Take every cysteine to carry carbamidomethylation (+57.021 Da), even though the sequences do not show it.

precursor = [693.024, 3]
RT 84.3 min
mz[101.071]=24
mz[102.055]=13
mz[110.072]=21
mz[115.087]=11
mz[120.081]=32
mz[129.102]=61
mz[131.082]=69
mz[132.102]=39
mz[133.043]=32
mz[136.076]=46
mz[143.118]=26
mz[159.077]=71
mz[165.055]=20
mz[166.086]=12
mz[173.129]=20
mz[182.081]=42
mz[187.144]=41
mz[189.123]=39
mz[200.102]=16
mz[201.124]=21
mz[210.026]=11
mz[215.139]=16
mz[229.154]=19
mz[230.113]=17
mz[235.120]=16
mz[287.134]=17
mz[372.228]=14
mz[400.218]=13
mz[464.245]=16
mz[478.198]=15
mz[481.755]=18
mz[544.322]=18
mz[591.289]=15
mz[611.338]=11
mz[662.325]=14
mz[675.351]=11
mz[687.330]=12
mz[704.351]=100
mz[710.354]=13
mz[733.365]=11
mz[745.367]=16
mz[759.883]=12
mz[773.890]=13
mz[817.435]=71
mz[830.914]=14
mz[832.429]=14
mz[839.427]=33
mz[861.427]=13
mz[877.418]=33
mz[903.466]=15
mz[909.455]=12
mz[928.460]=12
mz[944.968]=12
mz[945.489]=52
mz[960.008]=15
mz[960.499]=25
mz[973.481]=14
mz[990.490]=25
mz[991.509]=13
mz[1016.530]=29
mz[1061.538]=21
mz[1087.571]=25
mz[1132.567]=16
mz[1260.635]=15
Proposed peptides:
1. SAAGLPHNEIAAQICRQAGL: confident, 99%
Modifications: only the fixed ones
Chemical formula: C87H145N29O28S
Calculated monoisotopic mass: 2076.0535 Da
Backbone bonds with an ion: 14 of 19
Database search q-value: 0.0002
Neutral mass: 2076.050 Da
Peak identities: 101.071: Q immonium, 102.055: E immonium, 110.072: H immonium, 131.082: a(2), 132.102: y(1), 133.043: C(cam) immonium, 159.077: b(2), 189.123: y(2), 200.102: int. AQ, 230.113: b(3), 235.120: int. PH, 287.134: b(4), 400.218: b(5), 544.322: y(5), 591.289: int. PHNEI, 662.325: int. PHNEIA, 687.330: y(6)-NH3, 704.351: y(6), 817.435: y(7), 830.914: y(15)-NH3++, 839.427: y(15)++, 877.418: b(9), 909.455: b(17)++, 928.460: y(8)-NH3, 944.968: b(18)++, 945.489: y(8), 960.008: y(18)++, 973.481: b(19)++, 990.490: b(10), 1016.530: y(9), 1061.538: b(11), 1087.571: y(10), 1132.567: b(12), 1260.635: b(13)

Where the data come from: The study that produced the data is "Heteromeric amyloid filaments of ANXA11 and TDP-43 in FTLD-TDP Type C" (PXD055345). The sample comes from Homo sapiens. Experimental condition: material: prefrontal cortex, sarkosyl-insoluble filament extract; clinical group: FTLD-TDP type C; extract: sarkosyl-insoluble, chymotrypsin digest; fraction: 3. Proteolysis was carried out with chymotrypsin. Instrument = Q Exactive Plus; fragmentation = HCD.